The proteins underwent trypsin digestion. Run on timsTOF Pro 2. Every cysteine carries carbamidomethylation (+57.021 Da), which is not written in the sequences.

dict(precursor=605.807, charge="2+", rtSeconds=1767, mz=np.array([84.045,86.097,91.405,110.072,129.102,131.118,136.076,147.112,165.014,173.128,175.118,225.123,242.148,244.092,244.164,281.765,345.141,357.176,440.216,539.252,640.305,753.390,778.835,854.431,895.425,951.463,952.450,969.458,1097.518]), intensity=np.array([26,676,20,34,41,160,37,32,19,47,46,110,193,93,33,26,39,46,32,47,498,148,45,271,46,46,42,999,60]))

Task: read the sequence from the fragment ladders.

The precursor sits at m/z 605.807 with charge 2+, so the neutral mass is 1209.599 Da.

y-ion ladder, read starting at the C-terminus, from H2O plus a proton (19.018):
y1 175.118: +156.100 = R
y(n) 539.252: +364.134 = residues left unassigned
y(n) 640.305: +101.053 = T
y(n) 753.390: +113.085 = L/I
y(n) 854.431: +101.041 = T
y(n) 969.458: +115.027 = D
y(n) 1097.518: +128.060 = Q
Mass difference, last y ion to MH+: 113.09 = L/I

Here is the b series, read from the N-terminus and starting from a proton (1.007):
b2 242.148: +241.141 = a gap that fits L/I + Q (order open)
b3 357.176: +115.028 = D

Reading, N- to C-terminus: LQDTLT<gap 364.134>R (unresolved stretches are given as masses). L stands for leucine or isoleucine, which have the same mass.

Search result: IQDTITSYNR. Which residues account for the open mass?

364.134 Da is SYN, whose residues add up to 364.138.
Whole peptide: calculated 1209.599 Da, measured 1209.599.

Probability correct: 99%
Labelled peaks:
ion	m/z
immonium Q-NH3	84.045
immonium L/I	86.097
immonium Y	136.076
y1	175.118
b2-NH3	225.123
b2	242.148
internal-QD	244.092
internal-QDT	345.141
b3	357.176
b4-H2O	440.216
y4	539.252
y5	640.305
y6	753.390
y7	854.431
y8	969.458
y9	1097.518